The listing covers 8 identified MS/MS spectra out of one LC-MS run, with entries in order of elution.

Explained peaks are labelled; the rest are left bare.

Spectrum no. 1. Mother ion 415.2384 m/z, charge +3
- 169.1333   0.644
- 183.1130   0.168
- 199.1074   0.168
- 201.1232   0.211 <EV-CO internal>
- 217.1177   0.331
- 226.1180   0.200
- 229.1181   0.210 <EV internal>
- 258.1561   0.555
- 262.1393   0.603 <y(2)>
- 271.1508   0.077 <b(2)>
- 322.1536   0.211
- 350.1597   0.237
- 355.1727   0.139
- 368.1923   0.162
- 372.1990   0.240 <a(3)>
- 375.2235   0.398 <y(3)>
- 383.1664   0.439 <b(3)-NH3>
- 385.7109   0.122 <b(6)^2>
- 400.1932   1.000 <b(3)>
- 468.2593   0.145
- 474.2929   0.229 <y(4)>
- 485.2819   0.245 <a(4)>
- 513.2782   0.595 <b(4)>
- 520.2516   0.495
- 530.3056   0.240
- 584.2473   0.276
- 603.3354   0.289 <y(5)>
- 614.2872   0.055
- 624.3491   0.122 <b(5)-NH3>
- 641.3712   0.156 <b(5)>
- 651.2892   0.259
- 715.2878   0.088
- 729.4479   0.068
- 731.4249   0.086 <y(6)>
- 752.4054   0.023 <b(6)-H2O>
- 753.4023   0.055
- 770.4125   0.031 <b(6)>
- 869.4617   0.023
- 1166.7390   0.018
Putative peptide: [Carbamyl]-RAELKEVLDK
Chance of being right: 85%
Also possible: nothing close
Molecular formula: C53H94N16O18 | Calculated mass: 1242.6932 Da | Order taken from the database: R1-A2, D9-K10

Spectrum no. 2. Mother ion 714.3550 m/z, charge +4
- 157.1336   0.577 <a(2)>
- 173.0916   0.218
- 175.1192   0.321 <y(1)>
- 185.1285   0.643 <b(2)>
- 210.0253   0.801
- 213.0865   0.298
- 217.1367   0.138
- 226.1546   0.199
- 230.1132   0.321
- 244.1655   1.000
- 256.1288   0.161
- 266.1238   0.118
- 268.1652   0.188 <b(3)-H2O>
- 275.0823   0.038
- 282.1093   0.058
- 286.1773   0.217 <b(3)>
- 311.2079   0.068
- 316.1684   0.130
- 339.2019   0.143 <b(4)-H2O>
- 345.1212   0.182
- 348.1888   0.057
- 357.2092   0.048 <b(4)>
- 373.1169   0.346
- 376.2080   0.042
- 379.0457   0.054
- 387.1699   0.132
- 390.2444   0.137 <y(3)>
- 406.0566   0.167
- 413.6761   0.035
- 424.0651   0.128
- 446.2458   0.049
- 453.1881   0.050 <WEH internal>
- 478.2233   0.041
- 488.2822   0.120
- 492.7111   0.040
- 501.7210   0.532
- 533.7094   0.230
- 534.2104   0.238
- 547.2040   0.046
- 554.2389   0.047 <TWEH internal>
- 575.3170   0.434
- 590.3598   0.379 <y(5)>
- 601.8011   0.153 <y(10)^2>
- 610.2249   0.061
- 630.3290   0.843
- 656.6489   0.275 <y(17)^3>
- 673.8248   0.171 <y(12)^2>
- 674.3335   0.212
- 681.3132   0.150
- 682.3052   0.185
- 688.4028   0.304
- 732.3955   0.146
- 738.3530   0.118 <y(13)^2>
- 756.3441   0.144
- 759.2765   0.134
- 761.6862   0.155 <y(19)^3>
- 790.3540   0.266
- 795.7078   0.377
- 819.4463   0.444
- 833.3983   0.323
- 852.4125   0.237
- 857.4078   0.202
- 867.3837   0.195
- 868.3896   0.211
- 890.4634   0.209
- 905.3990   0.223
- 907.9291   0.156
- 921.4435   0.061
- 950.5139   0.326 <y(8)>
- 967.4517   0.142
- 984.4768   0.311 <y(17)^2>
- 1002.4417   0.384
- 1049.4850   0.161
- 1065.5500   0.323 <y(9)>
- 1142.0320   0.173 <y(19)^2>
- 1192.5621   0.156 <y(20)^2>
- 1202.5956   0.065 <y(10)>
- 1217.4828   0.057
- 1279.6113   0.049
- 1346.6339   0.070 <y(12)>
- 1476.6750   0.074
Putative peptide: LATALTWEHQNIEGSHDC[Carbamidomethyl]TVSLSKR with an M+1 precursor
Chance of being right: 98%
Also possible: nothing close
Molecular formula: C121H193N37O41S | Calculated mass: 2852.3875 Da | Order taken from the database: L1-A2, W7-E8, H9-I12, G14-S15, C18-V20, S21-L22, S23-K24

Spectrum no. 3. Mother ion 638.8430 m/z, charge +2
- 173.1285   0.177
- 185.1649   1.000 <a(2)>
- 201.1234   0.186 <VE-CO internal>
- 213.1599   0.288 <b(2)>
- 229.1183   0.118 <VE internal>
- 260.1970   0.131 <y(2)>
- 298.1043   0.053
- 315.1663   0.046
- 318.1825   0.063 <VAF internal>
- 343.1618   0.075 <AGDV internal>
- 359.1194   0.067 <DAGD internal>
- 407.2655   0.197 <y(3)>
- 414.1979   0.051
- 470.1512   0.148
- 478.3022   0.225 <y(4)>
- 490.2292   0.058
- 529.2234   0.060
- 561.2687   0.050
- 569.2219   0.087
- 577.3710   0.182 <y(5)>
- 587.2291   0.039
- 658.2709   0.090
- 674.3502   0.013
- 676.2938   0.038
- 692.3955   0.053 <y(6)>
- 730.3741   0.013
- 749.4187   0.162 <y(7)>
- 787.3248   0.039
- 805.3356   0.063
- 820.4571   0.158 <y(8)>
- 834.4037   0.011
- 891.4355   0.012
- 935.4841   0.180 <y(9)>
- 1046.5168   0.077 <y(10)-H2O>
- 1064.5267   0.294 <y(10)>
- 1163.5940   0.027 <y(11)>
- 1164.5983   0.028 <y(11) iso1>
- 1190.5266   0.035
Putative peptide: LVEDAGDVAFIK
Chance of being right: 99%
Also possible: nothing close
Molecular formula: C58H93N13O19 | Calculated mass: 1275.6711 Da | Order taken from the database: I11-K12

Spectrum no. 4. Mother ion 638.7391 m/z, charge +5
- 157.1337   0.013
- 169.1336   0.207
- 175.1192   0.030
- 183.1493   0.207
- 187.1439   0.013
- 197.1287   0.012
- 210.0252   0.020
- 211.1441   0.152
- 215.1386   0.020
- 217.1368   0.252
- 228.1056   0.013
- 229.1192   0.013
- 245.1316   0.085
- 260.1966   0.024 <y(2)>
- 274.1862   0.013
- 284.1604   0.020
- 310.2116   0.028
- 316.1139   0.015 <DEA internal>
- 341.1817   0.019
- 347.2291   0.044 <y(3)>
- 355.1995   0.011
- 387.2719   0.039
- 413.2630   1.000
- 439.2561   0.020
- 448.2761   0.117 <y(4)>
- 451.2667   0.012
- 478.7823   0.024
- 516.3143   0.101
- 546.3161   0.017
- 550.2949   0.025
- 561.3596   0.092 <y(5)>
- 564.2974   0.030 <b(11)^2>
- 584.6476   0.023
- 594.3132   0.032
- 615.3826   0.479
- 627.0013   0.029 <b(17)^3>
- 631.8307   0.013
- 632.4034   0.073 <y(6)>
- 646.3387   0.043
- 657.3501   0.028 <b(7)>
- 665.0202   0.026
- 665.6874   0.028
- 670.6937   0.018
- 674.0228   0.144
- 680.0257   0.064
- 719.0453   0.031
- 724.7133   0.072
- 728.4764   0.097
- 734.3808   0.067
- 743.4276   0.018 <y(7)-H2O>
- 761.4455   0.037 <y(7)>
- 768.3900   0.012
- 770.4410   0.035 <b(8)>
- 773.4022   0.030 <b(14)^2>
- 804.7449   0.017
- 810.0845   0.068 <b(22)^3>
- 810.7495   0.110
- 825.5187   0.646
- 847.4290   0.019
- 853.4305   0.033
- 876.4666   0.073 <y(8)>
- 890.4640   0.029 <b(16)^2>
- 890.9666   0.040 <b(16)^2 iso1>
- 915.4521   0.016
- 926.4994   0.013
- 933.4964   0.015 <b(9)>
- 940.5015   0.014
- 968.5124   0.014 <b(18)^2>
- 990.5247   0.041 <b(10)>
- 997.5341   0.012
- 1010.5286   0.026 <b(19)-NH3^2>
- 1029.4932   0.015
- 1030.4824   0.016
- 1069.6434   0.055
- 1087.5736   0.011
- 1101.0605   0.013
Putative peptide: ARMAGLGLYGHYVRPHVGTYLDEAITSIK with an M+1 precursor
Chance of being right: 99%
Also possible: nothing close
Molecular formula: C144H226N40O40S | Calculated mass: 3187.6601 Da | Order taken from the database: A1-G7, Y12-R14, P15-H16, T19-L21, I28-K29

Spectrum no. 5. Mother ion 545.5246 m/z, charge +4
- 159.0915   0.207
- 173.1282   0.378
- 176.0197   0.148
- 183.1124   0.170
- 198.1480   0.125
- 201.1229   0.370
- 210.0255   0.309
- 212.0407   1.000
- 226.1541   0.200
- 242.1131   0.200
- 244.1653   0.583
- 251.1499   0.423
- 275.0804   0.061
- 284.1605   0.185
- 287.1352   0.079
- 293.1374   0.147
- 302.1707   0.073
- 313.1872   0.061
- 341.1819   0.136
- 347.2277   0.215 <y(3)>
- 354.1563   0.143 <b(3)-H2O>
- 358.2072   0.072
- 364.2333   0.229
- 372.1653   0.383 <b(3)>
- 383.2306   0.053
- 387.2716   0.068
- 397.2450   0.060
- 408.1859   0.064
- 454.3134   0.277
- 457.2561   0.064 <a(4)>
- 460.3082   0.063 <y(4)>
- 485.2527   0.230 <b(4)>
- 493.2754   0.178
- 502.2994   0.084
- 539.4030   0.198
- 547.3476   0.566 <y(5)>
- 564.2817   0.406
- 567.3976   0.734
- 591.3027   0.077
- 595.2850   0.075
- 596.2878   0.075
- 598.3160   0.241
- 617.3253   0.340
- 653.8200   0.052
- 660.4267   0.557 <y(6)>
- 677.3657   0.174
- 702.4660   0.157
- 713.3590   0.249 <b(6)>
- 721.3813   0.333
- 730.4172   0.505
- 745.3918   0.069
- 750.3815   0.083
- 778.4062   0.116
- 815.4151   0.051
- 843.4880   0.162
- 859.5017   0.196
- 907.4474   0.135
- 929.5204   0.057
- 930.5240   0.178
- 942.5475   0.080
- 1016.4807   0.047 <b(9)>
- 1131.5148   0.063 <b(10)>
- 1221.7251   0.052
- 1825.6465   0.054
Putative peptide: AYHLLDTSDDC[Carbamidomethyl]NLLSITVK with an M+1 precursor
Chance of being right: 98%
Also possible: nothing close
Molecular formula: C94H152N24O33S | Calculated mass: 2177.0674 Da | Order taken from the database: A1-H3, L5-D6, T7-D9, C11-L13, T17-K19

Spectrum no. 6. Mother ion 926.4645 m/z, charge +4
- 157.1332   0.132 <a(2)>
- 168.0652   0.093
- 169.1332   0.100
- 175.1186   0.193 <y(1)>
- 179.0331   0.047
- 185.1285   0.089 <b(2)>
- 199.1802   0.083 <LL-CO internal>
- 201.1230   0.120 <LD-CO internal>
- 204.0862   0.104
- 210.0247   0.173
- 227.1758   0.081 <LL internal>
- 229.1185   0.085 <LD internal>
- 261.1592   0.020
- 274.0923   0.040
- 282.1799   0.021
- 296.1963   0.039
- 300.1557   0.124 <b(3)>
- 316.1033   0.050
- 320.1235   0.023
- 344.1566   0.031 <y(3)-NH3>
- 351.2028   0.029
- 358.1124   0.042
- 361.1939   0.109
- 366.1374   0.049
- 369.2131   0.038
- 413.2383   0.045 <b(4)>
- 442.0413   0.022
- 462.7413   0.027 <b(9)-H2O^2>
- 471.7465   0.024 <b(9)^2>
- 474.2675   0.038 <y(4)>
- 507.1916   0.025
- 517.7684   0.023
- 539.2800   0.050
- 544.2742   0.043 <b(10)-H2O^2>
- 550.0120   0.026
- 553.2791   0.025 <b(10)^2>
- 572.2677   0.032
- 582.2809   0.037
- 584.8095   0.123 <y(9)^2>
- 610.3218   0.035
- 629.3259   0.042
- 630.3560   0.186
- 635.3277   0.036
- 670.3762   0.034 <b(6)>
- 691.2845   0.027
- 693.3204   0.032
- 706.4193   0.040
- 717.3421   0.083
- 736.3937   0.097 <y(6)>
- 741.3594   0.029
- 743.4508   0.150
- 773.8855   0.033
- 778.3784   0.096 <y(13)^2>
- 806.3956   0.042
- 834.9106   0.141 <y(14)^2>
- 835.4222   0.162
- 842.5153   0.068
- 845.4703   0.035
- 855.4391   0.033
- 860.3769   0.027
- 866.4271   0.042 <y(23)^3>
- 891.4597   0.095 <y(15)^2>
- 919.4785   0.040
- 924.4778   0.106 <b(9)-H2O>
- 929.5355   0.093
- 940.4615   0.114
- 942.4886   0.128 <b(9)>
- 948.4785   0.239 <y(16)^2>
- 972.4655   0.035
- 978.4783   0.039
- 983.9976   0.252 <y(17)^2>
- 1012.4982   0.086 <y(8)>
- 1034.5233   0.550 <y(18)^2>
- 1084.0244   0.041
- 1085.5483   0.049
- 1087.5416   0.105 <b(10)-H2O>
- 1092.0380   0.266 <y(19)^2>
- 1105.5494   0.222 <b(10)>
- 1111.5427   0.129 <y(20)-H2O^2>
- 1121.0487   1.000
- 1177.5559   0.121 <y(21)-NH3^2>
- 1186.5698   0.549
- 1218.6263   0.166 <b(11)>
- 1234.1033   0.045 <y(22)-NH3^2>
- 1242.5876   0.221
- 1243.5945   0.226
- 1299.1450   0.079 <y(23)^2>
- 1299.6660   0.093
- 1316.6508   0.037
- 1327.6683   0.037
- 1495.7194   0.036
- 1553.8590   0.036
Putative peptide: ALDLKEGQSYLLMGDTANLIQSGDRFEYVLGER with an M+1 precursor
Chance of being right: 99%
Also possible: nothing close
Molecular formula: C162H257N43O54S | Calculated mass: 3700.8407 Da | Order taken from the database: A1-L2, K5-E6, G7-S9, L12-G14, Q21-D24, F26-E27, Y28-V29, L30-E32

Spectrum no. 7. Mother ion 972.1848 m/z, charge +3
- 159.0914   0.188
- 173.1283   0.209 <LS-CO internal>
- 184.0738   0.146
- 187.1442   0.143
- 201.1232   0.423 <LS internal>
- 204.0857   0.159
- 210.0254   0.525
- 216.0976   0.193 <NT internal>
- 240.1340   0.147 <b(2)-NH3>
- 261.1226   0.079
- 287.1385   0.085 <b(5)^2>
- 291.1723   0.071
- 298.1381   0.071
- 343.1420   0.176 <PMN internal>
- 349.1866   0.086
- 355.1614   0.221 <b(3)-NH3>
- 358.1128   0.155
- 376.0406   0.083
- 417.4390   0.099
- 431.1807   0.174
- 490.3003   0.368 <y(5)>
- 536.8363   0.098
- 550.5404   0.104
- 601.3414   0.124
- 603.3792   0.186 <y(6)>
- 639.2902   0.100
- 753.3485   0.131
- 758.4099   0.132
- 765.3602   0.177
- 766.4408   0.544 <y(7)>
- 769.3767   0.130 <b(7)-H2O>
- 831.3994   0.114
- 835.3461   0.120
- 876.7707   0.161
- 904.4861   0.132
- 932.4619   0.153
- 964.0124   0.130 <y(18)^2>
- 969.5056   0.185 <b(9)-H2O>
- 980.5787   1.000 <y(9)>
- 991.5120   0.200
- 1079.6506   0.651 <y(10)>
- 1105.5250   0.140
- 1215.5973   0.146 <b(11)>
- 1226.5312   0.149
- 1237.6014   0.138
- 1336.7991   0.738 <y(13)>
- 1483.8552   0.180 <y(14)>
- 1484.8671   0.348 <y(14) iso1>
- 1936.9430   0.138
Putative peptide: QKDSNTLLSPMNTFGSLVTLYLGASKK with an M+1 precursor
Chance of being right: 90%
Also possible: nothing close
Molecular formula: C129H213N33O41S | Calculated mass: 2912.5317 Da | Order taken from the database: Q1-N5, T6-S9, P10-M11, N12-T13, G15-L17, T19-L20, G23-K27

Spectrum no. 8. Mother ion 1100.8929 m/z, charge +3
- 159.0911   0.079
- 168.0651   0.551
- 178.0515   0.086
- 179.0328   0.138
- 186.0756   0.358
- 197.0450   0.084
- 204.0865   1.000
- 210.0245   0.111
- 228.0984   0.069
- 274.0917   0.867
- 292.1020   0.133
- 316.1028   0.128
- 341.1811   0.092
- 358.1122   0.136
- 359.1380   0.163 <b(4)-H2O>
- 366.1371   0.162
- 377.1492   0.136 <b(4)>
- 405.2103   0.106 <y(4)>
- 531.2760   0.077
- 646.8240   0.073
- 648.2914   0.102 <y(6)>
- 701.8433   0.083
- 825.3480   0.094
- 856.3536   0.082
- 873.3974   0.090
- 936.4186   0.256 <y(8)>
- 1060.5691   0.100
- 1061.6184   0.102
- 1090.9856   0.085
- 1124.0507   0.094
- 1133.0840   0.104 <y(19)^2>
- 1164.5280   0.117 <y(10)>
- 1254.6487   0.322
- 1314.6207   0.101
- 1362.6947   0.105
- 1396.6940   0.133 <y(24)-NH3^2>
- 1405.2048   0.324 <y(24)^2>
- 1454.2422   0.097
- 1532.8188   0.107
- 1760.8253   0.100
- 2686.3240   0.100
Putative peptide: MSGTISNTLEFLVRPFEIVLDC[Carbamidomethyl]KNEGNSK with an M+2 precursor
Chance of being right: 90%
Also possible: nothing close
Molecular formula: C143H232N38O47S2 | Calculated mass: 3297.6373 Da | Order taken from the database: M1-T4, S6-E10, F11-V19, L20-D21, C22-K23, N24-E25, G26-K29

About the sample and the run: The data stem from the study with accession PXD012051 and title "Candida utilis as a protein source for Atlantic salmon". The sample was obtained from Salmo salar. Experimental condition: material: blood plasma. Proteins were cut into peptides with trypsin. The instrument used was Q Exactive.